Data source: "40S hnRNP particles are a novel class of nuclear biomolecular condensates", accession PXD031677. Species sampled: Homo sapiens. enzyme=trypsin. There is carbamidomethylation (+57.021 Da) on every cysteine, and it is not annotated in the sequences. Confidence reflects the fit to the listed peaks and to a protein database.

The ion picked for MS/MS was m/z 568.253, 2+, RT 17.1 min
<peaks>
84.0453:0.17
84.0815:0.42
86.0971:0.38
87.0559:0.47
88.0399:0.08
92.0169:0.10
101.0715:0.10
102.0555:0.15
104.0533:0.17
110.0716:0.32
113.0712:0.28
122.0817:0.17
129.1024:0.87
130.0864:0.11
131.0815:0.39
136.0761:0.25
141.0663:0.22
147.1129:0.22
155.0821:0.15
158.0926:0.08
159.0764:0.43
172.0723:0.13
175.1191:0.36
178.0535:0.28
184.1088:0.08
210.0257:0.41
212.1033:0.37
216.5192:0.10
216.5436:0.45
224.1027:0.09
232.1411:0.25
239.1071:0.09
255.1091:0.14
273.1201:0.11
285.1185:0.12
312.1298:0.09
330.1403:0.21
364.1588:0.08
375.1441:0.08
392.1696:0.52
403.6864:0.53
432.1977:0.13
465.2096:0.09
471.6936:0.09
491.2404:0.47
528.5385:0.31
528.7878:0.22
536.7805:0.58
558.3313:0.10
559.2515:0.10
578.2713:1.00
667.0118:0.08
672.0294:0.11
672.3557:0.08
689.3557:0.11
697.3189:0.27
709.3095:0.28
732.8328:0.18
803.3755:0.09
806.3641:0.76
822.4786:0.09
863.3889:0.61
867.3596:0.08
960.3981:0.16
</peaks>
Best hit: TGNGPMSVCGR
Confidence: confident
Molecular formula: C43H74N16O16S2
Calculated mass: 1134.4910 Da
Matched intensity: 49%
Bond coverage: 9 of 10
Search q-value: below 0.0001
Species: Homo sapiens
Precursor neutral mass: 1134.491 Da
Peak assignments:
175.12  y(1)
232.14  y(2)
392.17  y(3)
491.24  y(4)
578.27  y(5)
709.31  y(6)
806.36  y(7)
403.69  y(7)^2+
863.39  y(8)
432.20  y(8)^2+
159.08  b(2)
273.12  b(3)
330.14  b(4)
158.09  y(1)-NH3
375.14  y(3)-NH3
960.40  y(9)-NH3
141.07  b(2)-H2O
255.11  b(3)-H2O
312.13  b(4)-H2O
131.08  a(2)
559.25  precursor-H2O^2+
155.08  internal GP
172.07  internal GN
87.06  immonium N
104.05  immonium M